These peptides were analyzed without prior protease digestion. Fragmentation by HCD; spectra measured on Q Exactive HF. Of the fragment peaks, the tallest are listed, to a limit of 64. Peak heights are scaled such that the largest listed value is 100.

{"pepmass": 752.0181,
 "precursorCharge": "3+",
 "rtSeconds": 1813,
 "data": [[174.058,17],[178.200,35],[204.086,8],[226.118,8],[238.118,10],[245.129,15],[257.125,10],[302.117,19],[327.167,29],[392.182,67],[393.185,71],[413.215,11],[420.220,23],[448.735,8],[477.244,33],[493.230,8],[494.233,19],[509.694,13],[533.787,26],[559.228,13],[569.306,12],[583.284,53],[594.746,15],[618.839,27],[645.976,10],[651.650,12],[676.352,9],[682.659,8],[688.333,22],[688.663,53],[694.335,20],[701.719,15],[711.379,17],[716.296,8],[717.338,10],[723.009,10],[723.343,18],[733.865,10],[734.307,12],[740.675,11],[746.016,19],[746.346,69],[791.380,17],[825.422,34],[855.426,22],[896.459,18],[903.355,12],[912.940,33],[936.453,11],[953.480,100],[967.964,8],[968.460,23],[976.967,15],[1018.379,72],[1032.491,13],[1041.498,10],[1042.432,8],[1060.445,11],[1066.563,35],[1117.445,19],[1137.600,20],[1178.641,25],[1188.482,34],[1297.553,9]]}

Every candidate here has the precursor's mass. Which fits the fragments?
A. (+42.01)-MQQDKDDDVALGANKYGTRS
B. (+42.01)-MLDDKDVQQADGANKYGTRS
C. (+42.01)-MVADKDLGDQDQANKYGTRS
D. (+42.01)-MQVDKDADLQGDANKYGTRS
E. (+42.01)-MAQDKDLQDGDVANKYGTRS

Answer A: (+42.01)-MQQDKDDDVALGANKYGTRS.

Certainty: firm
What each peak is:
m/z 174.06: b1+
m/z 257.13: internal QQ
m/z 302.12: b2+
m/z 413.22: y7++
m/z 420.22: y4+
m/z 448.74: y8++
m/z 477.24: y9++
m/z 509.69: b8++
m/z 533.79: y10++
m/z 559.23: b9++
m/z 569.31: y11++
m/z 583.28: y5+
m/z 594.75: b10++
m/z 618.84: y12++
m/z 651.65: y18+++
m/z 676.35: y13++
m/z 694.34: y19+++
m/z 711.38: y6+
m/z 733.87: y14++
m/z 746.02: precursor-H2O+++
m/z 746.35: precursor-NH3+++
m/z 791.38: y15++
m/z 825.42: y7+
m/z 855.43: y16++
m/z 896.46: y8+
m/z 903.36: b7+
m/z 912.94: y17++
m/z 936.45: y9-NH3+
m/z 953.48: y9+
m/z 967.96: y18-H2O++
m/z 968.46: y18-NH3++
m/z 976.97: y18++
m/z 1018.38: b8+
m/z 1032.49: y19-NH3++
m/z 1066.56: y10+
m/z 1117.45: b9+
m/z 1137.60: y11+
m/z 1188.48: b10+